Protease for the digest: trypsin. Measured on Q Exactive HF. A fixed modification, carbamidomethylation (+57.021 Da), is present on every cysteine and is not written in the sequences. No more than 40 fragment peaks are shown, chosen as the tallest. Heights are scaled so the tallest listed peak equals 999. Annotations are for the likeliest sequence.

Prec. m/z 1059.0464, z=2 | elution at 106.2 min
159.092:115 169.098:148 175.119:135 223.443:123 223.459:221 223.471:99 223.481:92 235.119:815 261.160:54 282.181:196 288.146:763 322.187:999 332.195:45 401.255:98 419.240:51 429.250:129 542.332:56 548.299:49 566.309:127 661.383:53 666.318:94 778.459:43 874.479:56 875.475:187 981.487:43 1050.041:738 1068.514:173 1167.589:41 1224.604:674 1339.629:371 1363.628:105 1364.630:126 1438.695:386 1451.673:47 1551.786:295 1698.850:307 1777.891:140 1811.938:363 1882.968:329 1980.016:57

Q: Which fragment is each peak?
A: 175.119 = y1 +R, 322.187 = y2 +F, 981.487 = y8, 1068.514 = y9 +S, 1167.589 = y10 +V, 1224.604 = y11 +G, 1339.629 = y12 +D, 1438.695 = y13 +V, 1551.786 = y14 +I, 1698.850 = y15 +F, 1811.938 = y16 +L, 1882.968 = y17 +A, 1980.016 = y18 +P, 235.119 = b2 +HP, 419.240 = b4 +AL, 566.309 = b5 +F, 778.459 = b7 +IV, 288.146 = b3-H2O, 548.299 = b5-H2O, 661.383 = b6-H2O, 875.475 = b8-H2O, 1777.891 = b17-H2O, 1050.041 = prec-H2O++, 169.098 = PA internal, 261.160 = LF internal, 282.181 = PAL internal, 332.195 = ALF internal, 429.250 = PALF internal, 542.332 = PALFI internal

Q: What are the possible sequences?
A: {"HPALFIVDGVSSICALDFR": "99%"}